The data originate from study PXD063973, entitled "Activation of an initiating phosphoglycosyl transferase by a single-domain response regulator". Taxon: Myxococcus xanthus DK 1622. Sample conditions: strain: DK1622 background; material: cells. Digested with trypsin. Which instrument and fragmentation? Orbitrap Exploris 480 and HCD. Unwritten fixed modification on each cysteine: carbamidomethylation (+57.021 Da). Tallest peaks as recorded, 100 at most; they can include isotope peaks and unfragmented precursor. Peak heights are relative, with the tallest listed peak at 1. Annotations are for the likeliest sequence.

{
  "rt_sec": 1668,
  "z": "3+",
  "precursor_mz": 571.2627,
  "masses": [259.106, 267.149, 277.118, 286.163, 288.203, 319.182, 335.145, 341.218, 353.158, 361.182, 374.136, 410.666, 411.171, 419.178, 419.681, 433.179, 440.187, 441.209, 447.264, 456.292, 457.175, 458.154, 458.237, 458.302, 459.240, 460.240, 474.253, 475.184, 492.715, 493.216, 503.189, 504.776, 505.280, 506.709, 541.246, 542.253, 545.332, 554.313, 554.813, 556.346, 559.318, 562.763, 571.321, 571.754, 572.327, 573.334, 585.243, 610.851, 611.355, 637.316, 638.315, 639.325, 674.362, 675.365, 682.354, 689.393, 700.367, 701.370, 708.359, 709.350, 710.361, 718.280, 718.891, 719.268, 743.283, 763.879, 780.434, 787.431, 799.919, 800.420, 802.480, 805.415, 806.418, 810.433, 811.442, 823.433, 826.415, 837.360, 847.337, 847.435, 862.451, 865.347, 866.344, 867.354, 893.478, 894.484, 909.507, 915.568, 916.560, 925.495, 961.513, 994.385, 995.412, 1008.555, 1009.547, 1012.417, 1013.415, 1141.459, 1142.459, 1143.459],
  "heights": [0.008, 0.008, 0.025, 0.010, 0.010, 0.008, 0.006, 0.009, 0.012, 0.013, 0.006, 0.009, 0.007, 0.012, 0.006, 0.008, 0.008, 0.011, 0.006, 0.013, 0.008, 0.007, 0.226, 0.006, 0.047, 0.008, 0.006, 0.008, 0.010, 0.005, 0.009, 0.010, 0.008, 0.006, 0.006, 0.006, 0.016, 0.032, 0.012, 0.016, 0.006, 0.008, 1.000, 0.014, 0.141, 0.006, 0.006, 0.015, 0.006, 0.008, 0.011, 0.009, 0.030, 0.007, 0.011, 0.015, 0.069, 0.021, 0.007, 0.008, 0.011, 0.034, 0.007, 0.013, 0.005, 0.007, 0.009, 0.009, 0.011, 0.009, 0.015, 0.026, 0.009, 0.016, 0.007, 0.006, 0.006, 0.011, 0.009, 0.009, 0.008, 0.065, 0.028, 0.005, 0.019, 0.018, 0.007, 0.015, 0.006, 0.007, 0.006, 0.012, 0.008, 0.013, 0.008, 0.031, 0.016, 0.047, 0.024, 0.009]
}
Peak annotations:
ion	m/z
internal FE-H2O	259.106
internal FE	277.118
y5++	286.163
b3-H2O+	335.145
b3+	353.158
y3+	361.182
b7++	433.179
b4+	440.187
y4-NH3+	441.209
y4+	458.237
y4+ isotope	459.240
y4+ 2nd isotope	460.240
internal HSYD	503.189
b8++	506.709
y13+++	542.253
b5-H2O+	585.243
y6-H2O+	682.354
y6+	700.367
y6+ isotope	701.370
b6+	718.280
b7-H2O+	847.337
y7+	847.435
b7+	865.347
b7+ isotope	866.344
b7+ 2nd isotope	867.354
b8+	1012.417
b8+ isotope	1013.415
b9+	1141.459
b9+ isotope	1142.459
b9+ 2nd isotope	1143.459
Peptide matches:
- SQHSYDFFELPEGR [99%]
Calculated mass: 1710.7638 Da; Precursor mass error: +1.4 ppm; Cleavages seen: 9 of 13; Organism: Myxococcus xanthus; Order taken from the database: Q2-H3, Y5-D6, E12-R14